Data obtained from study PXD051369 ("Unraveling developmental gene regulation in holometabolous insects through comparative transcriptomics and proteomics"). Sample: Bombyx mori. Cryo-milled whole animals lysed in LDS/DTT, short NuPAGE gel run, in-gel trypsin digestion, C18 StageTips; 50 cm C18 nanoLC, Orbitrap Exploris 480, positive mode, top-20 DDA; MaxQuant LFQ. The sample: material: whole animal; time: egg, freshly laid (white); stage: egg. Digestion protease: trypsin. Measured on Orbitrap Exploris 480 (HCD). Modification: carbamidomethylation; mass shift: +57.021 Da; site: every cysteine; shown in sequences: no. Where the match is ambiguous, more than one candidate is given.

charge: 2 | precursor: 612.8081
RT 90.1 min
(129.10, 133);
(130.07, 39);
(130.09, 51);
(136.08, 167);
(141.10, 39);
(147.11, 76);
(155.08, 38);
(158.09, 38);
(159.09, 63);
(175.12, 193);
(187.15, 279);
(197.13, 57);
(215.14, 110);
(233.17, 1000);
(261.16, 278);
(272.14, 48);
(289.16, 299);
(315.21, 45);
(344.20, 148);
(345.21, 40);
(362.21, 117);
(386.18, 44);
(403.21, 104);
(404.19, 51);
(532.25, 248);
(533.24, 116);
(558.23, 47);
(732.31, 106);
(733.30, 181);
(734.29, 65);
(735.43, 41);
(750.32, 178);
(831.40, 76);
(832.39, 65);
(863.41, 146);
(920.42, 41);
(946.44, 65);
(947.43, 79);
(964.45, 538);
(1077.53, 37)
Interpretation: FITLW[Dioxidation]ENNR
Chance of being right: 0.90
Calculated monoisotopic mass: 1223.5935 Da; Error: +6.7 ppm; Share of listed intensity explained: 79%; Bonds covered: 8 of 8; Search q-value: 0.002; Observed mass: 1223.602 Da
Ions assigned:
mz,ion
233.17,a2
964.45,y7
289.16,y2
187.15,internal-IT-CO
261.16,b2
532.25,y4
175.12,y1
733.30,y5-NH3
750.32,y5
344.20,b3-H2O
863.41,y6
362.21,b3
215.14,internal-IT
732.31,y5-H2O
403.21,y3
947.43,y7-NH3
946.44,y7-H2O
159.09,immonium W
197.13,internal-IT-H2O
272.14,y2-NH3
386.18,y3-NH3
158.09,y1-NH3
1077.53,y8